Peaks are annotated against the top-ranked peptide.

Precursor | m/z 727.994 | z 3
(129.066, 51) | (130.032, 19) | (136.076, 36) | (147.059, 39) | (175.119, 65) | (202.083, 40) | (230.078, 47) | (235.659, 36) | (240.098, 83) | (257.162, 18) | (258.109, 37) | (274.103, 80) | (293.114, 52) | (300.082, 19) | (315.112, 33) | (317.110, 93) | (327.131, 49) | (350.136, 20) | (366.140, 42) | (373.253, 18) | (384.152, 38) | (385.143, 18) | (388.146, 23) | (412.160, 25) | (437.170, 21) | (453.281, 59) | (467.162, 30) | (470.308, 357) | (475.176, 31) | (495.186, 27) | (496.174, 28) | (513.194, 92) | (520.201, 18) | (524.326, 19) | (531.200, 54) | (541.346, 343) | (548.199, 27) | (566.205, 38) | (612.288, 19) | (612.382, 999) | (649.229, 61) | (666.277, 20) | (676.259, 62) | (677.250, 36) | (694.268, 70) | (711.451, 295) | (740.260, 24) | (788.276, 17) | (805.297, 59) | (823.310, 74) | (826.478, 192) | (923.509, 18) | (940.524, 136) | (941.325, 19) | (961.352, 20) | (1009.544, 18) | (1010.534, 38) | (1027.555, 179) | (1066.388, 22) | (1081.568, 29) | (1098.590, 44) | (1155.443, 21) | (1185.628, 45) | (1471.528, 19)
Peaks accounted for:
136.076,Imm-Y
175.119,y1
202.083,int. SN
230.078,int. ND
235.659,y4²⁺
240.098,b2-H2O
257.162,y2-NH3
258.109,b2
274.103,int. SGE
293.114,int. EY
317.110,int. SND
327.131,b3-H2O
350.136,int. GEY
373.253,y3
384.152,b4-H2O
388.146,int. ASND
437.170,int. SGEY
453.281,y4-NH3
467.162,int. YEC(pam)
470.308,y4
513.194,b5-H2O
531.200,b5
541.346,y5
612.382,y6
666.277,a6
676.259,b6-H2O
694.268,b6
711.451,y7
805.297,b7-H2O
823.310,b7
826.478,y8
940.524,y9
1009.544,y10-H2O
1010.534,y10-NH3
1027.555,y10
1066.388,b9-H2O
1081.568,y11-NH3
1098.590,y11
1185.628,y12
1471.528,b13
Best candidate: EQSGEYEC(pam)SASNDVAAPVVR
Est. probability: 90%
PTMs: propionamide on C8; Elemental formula: C89H140N26O36S; Theoretical neutral mass: 2180.9644 Da; Backbone bonds with an ion: 15 of 19; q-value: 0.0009; Precursor neutral mass: 2180.960 Da

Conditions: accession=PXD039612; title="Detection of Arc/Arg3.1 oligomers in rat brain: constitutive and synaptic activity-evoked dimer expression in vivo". Origin (species): Rattus norvegicus. The sample was digested using trypsin. The instrument was Orbitrap Exploris 480, and the fragmentation method was HCD.